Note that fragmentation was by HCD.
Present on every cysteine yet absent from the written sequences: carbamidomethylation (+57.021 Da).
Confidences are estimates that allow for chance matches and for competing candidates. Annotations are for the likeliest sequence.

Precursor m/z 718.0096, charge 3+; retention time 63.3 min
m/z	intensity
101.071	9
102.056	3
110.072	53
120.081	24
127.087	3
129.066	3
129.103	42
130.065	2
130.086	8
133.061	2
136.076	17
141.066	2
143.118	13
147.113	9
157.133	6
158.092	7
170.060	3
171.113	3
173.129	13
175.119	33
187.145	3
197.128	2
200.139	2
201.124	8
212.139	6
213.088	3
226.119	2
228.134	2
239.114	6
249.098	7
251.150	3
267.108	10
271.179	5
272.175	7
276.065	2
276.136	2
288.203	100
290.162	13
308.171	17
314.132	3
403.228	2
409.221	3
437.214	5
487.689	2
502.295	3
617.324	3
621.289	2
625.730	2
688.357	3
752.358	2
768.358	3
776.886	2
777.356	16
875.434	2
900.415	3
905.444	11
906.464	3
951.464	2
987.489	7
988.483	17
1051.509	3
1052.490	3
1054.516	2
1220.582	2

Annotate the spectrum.
175.119 (y1 +R); 288.203 (y2 +I); 403.228 (y3 +D); 502.295 (y4 +V); 617.324 (y5 +D); 777.356 (y6 +C); 905.444 (y7 +K); 1052.490 (y8 +M(ox)); 171.113 (b2 +GI); 308.171 (b3 +H); 437.214 (b4 +E); 900.415 (b8); 768.358 (b13^2); 158.092 (y1-NH3); 271.179 (y2-NH3); 988.483 (y8-CH4SO); 290.162 (b3-H2O); 621.289 (b6-H2O); 143.118 (a2); 409.221 (a4); 173.129 (int SI-CO); 201.124 (int SI); 239.114 (int HE-CO); 249.098 (int HE-H2O); 251.150 (int IH); 267.108 (int HE); 276.065 (int CD); 276.136 (int M(ox)K); 102.056 (E immonium); 110.072 (H immonium); 120.081 (F immonium)

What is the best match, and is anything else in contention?
#1 GIHETTFNSIM(ox)KCDVDIR - 0.99

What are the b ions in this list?
b2, b3, b4, b8 and b13.